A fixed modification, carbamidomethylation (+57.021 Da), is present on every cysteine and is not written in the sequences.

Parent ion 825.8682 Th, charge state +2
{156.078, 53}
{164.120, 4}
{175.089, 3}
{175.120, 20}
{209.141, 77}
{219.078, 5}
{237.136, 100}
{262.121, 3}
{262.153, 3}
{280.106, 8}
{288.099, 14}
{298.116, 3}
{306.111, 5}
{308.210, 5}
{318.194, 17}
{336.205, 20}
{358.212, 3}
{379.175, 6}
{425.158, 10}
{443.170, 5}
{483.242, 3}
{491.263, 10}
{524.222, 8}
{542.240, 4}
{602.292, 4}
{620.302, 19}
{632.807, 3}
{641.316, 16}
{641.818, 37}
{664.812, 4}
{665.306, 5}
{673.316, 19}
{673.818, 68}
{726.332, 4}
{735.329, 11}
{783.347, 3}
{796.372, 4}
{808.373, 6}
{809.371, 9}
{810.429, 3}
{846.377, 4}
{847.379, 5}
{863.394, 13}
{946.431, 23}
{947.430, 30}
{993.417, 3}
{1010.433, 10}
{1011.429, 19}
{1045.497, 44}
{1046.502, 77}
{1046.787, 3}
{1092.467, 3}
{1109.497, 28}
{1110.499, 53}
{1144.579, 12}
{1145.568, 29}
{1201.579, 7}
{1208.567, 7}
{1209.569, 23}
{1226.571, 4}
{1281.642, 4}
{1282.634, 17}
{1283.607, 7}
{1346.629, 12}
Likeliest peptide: SW(diox)HVVM(ox)QDESTQR
Probability correct: 0.90
Mods: dioxidation on W2 and oxidation on M6; Calculated mass: 1649.7104 Da; Explained intensity: 26%; Backbone bonds with an ion: 9 of 12; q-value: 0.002; Precursor neutral mass: 1649.722 Da
Matched peaks: 1045.497 y9-CH4SO; 1109.497 y9; 946.431 y8-CH4SO; 175.120 y1; 620.302 y5; 673.316 y11++; 641.316 b5; 288.099 b2-H2O; 863.394 y7; 735.329 y6; 1010.433 y8; 491.263 y4; 425.158 b3-H2O; 524.222 b4-H2O; 1208.567 y10; 443.170 b3; 306.111 b2; 664.812 y11-NH3++; 542.240 b4; 602.292 y5-H2O; 1092.467 y9-NH3

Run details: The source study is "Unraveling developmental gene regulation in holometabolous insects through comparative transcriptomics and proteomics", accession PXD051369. Taxon: Bombyx mori. Experimental condition: material: whole animal; time: egg, freshly laid (white); stage: egg. Protein cleavage by trypsin. Fragmentation: HCD; instrument: Orbitrap Exploris 480.